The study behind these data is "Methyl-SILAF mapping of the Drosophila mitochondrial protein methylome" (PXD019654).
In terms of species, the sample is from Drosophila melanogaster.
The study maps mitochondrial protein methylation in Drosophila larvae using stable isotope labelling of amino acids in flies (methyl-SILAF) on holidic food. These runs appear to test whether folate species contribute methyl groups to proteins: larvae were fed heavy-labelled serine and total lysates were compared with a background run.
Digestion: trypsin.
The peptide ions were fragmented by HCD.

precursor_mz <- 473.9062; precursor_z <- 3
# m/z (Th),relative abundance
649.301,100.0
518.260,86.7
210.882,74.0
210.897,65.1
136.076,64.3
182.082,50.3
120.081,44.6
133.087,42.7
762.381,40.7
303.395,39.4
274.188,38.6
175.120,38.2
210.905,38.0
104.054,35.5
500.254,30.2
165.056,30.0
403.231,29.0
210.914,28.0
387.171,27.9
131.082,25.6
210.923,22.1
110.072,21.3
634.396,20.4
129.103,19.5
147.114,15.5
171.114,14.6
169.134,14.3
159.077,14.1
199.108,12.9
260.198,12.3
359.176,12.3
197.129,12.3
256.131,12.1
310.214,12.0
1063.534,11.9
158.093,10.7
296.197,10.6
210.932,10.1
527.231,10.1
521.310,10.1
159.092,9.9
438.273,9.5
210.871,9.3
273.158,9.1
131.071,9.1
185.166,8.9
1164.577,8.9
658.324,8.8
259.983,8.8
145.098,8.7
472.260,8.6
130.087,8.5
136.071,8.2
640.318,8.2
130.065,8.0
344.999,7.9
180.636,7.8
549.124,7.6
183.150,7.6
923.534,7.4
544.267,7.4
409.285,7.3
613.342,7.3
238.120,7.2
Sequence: ASPTGMILMDEVR
Confidence: confident, 99%
PTMs: none; Chemical formula: C59H102N16O20S2; Calculated mass: 1418.6898 Da; Mass error: +4.9 ppm; Backbone bonds with an ion: 9 of 12; From protein: glutaryl-CoA dehydrogenase (ETF) (152078_at, Q9VMC6); Species: Drosophila melanogaster; Measured neutral mass: 1418.697 Da; Order taken from the database: A1-S2, G5-I7
Fragment matches:
y5+	649.30
y4+	518.26
y6+	762.38
y2+	274.19
y1+	175.12
imm M	104.05
y4-H2O+	500.25
y3+	403.23
internal PTGM	387.17
a2+	131.08
b2+	159.08
b3+	256.13
y9+	1063.53
y1-NH3+	158.09
b6-H2O+	527.23
y10+	1164.58
b7+	658.32
b7-H2O+	640.32
internal PTGMIL	613.34
b3-H2O+	238.12